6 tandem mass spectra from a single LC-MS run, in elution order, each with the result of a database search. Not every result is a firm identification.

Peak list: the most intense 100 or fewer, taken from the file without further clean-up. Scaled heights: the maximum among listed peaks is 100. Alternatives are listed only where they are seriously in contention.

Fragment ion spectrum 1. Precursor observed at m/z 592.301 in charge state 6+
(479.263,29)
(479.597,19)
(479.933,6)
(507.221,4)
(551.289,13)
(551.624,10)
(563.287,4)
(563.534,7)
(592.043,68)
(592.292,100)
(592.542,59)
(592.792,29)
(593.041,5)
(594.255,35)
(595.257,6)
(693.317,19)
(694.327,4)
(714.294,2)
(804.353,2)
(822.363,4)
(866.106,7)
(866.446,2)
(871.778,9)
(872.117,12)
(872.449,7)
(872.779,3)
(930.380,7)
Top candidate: VPVHFINEEAPVKKGGEISHVESEIEVSC[Carbamidomethyl]EAK isolated at M+1 [0.60]; anything else [0.40]
Precursor neutral mass: 3547.762 Da (M+1 peak)
Interpreted peaks:
y4: 507.221
y5: 594.255
y6: 693.317
y7: 822.363
b24+++: 871.778
y7-H2O: 804.353
y5 M+1: 595.257
b24+++ M+1: 872.117
b24+++ M+2: 872.449
b24+++ M+3: 872.779

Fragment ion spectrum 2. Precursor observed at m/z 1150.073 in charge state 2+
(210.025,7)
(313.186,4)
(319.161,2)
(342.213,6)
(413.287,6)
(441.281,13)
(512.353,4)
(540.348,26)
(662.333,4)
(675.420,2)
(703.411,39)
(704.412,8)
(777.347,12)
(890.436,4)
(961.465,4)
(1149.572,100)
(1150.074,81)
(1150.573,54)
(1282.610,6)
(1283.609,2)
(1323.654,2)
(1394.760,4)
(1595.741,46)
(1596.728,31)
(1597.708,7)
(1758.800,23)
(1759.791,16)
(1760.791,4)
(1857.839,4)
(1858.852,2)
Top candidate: KGGVVVYPTDSAYALGC[Carbamidomethyl]QIGDK isolated at M+1 [0.90]
Monoisotopic mass: 2297.1362 Da; Taxon: Pseudomonas putida; Precursor neutral mass: 2298.131 Da (M+1 peak); Residues whose order the peaks leave open: K1-V4, P8-D10, S11-Y13, G16-I19, G20-K22
Interpreted peaks:
y3: 319.161
y7: 777.347
y8: 890.436
y9: 961.465
y12: 1282.610
y15: 1595.741
y16: 1758.800
y17: 1857.839
b4: 342.213
b5: 441.281
b6: 540.348
b7: 703.411
a5: 413.287
a6: 512.353
a7: 675.420
parent++: 1149.572
internal-GGVV: 313.186
b7 M+1: 704.412
parent++ M+1: 1150.074
parent++ M+2: 1150.573
y12 M+1: 1283.609
y16 M+1: 1759.791
y16 M+2: 1760.791
y17 M+1: 1858.852

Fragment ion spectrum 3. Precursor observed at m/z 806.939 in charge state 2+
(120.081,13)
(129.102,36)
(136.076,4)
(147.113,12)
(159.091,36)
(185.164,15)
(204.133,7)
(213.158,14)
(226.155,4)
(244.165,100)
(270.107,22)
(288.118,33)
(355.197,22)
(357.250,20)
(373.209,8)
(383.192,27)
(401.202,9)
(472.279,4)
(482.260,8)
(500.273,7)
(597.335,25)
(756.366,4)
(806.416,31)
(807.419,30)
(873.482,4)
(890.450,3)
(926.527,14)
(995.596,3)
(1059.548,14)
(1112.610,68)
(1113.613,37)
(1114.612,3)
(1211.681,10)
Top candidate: EGTLVWQDNLVIPK isolated at M+1 [0.99]
Monoisotopic mass: 1610.8668 Da; Taxon: Pseudomonas putida; Precursor neutral mass: 1611.863 Da (M+1 peak); Residues whose order the peaks leave open: E1-T3, Q7-V11
Interpreted peaks:
y1: 147.113
y2: 244.165
y3: 357.250
y8: 926.527
y9: 1112.610
y10: 1211.681
b3: 288.118
b4: 401.202
b5: 500.273
y1-H2O: 129.102
y2-H2O: 226.155
y10-H2O++: 597.335
b3-H2O: 270.107
b4-H2O: 383.192
b5-H2O: 482.260
a4: 373.209
a5: 472.279
internal-LV-CO: 185.164
internal-LV: 213.158
immonium W: 159.091
y9 M+1: 1113.613
y9 M+2: 1114.612

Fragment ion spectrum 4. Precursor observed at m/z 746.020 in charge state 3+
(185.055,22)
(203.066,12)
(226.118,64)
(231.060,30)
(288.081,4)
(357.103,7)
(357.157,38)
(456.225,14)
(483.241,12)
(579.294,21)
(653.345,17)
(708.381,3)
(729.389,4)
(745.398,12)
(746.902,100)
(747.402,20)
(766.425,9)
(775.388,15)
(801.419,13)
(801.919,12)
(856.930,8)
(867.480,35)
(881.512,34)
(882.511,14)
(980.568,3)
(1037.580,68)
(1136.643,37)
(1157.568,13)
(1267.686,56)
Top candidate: DDGSMQWAYDGKPLYTFIK isolated at M+1 [0.90]
Monoisotopic mass: 2234.0354 Da; Taxon: Pseudomonas putida; Precursor neutral mass: 2235.038 Da (M+1 peak); Residues whose order the peaks leave open: S4-Q6, A8-K12, P13-K19
Interpreted peaks:
y7: 881.512
y12++: 708.381
y13++: 801.419
b2: 231.060
b3: 288.081
y14-NH3++: 856.930
b4-H2O: 357.103
a2: 203.066
y13++ M+1: 801.919
y7 M+1: 882.511

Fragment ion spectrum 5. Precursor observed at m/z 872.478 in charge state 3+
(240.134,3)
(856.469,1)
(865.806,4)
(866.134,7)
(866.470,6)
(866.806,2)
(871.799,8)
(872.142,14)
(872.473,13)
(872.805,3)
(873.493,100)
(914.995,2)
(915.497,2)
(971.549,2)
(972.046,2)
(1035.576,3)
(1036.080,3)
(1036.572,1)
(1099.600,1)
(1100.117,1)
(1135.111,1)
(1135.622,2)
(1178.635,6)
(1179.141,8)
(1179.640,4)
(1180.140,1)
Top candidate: EKSAQQLNEQLLGLLRDQFNLR isolated at M+2 [0.90]
Monoisotopic mass: 2612.4034 Da; Taxon: Pseudomonas putida; Precursor neutral mass: 2614.412 Da (M+2 peak); Residues whose order the peaks leave open: E1-K2, N8-R22
Interpreted peaks:
y15++: 914.995
y16++: 971.549
y17++: 1035.576
y18++: 1099.600
y19++: 1135.111
y20++: 1178.635
b2-H2O: 240.134
parent-H2O+++: 865.806
parent+++: 871.799
parent-H2O+++ M+1: 866.134
parent-H2O+++ M+2: 866.470
parent-H2O+++ M+3: 866.806
y15++ M+1: 915.497
y16++ M+1: 972.046
y17++ M+1: 1036.080
y17++ M+2: 1036.572
y19++ M+1: 1135.622
y20++ M+1: 1179.141
y20++ M+2: 1179.640
y20++ M+3: 1180.140

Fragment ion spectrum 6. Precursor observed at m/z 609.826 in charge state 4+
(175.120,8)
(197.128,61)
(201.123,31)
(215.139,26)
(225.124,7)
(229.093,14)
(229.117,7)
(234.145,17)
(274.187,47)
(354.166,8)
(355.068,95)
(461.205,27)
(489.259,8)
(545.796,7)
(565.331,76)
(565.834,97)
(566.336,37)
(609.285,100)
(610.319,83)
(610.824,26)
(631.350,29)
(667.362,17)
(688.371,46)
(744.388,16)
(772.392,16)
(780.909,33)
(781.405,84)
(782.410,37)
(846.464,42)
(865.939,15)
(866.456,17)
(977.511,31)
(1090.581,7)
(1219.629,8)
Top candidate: LDYSILGLNNLELMSDKLEVR isolated at M+1 [0.80]; anything else [0.20]
Precursor neutral mass: 2435.275 Da (M+1 peak)
Interpreted peaks:
y1: 175.120
y2: 274.187
y7: 846.464
y8: 977.511
y8++: 489.259
y9: 1090.581
y9++: 545.796
y10: 1219.629
y13++: 780.909
b2: 229.117
y13-NH3++: 772.392
b4-H2O: 461.205
b7-H2O: 744.388
a2: 201.123
y13++ M+1: 781.405

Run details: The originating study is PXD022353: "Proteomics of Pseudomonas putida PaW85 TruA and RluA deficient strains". The sample was taken from Pseudomonas putida KT2440. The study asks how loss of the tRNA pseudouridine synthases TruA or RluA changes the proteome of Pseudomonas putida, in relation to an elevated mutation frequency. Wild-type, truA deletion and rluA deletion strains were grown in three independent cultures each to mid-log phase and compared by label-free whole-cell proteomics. Experimental condition: strain: PaW85 (KT2440 isogenic); material: whole cells; genotype: rluA deletion; medium: M9 glucose + casamino acids; time: mid-log phase. For digestion, trypsin was used. The peptides were measured on LTQ Orbitrap XL.